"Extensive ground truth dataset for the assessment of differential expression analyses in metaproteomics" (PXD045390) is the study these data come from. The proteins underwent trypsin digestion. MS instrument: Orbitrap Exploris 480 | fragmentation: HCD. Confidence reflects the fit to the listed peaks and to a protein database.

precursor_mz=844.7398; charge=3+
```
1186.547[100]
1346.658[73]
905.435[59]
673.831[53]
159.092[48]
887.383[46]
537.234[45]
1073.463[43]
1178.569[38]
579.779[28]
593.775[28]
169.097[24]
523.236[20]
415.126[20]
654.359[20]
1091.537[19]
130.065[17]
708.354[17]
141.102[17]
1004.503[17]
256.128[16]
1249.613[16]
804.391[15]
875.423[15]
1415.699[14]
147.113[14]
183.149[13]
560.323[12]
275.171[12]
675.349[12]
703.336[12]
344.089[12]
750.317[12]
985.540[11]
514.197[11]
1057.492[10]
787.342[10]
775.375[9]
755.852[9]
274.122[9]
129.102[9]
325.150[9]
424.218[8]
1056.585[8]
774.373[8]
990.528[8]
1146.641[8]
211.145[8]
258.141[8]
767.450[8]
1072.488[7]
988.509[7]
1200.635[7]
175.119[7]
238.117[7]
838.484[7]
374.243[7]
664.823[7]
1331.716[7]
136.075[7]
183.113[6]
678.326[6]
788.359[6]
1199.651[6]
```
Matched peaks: [(147.11, "y1+"), (275.17, "y2+"), (374.24, "y3+"), (560.32, "y4+"), (675.35, "y5+"), (804.39, "y6+"), (905.44, "y7+"), (1004.50, "y8+"), (1091.54, "y9+"), (1178.57, "y10+"), (1249.61, "y11+"), (1346.66, "y12+"), (673.83, "y12++"), (344.09, "b3+"), (415.13, "b4+"), (514.20, "b5+"), (750.32, "b7+"), (887.38, "b8+"), (1073.46, "b9+"), (537.23, "b9++"), (1186.55, "b10+"), (593.78, "b10++"), (129.10, "y1-H2O+"), (258.14, "y2-NH3+"), (664.82, "y12-H2O++"), (755.85, "b14-H2O++"), (141.10, "int PA-CO"), (169.10, "int PA"), (183.15, "int IP-CO"), (211.15, "int IP"), (238.12, "int PAS-H2O"), (256.13, "int PAS"), (159.09, "Imm-W")]
Interpretation: C[Pyro-carbamidomethyl]AEAVVHHWIPASSVTEDWVQK (moderate, 70%)